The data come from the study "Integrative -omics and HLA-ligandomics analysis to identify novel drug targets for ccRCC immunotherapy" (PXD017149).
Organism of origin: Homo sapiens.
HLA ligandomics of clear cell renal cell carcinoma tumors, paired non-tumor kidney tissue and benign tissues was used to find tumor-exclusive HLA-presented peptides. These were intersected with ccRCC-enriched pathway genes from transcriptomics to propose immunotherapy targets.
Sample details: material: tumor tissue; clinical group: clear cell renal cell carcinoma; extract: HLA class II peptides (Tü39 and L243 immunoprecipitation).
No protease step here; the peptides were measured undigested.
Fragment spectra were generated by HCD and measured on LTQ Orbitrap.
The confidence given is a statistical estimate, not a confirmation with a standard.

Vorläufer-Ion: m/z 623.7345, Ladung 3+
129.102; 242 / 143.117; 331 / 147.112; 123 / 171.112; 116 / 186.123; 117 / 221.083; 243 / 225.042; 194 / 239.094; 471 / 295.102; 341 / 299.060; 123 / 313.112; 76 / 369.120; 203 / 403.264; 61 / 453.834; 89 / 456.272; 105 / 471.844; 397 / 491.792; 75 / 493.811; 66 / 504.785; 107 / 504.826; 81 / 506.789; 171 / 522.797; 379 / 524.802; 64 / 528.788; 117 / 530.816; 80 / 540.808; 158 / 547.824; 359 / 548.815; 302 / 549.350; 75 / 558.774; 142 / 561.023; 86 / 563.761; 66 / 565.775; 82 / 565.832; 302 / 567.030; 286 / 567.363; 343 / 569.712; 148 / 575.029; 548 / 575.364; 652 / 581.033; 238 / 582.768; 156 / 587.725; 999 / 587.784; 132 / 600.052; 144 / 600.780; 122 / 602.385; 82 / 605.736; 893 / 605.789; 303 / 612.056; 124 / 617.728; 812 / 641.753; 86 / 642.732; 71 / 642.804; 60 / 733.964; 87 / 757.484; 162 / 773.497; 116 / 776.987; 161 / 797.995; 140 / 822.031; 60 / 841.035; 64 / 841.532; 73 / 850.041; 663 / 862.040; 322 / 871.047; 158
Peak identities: [(617.728, "precursor-18(3+)"), (850.041, "y16(2+)"), (567.363, "y16(3+) isotope"), (143.117, "a2"), (862.040, "b17(2+)"), (567.030, "y16(3+)"), (129.102, "y1-18"), (757.484, "y14(2+)"), (600.052, "y17(3+)"), (797.995, "b16(2+)"), (147.112, "y1"), (773.497, "y8"), (171.112, "b2"), (733.964, "b14(2+)"), (841.532, "y16-17(2+)"), (841.035, "y16-18(2+)"), (403.264, "y4")]
Best match: AVGKNKRLTKGGKKGAKK
Estimated confidence: probable
Mods: none; Formula: C81H153N29O21; Calculated mass: 1868.1796 Da; Error: +1.1 ppm; Bond coverage: 7 of 17; From protein: Small ribosomal subunit protein eS1 (RPS3A, P61247); Protein positions: 2-19; Observed mass: 1868.182 Da; Order not shown by the fragments: G3-K4, N5-K10, G11-K14, G15-A16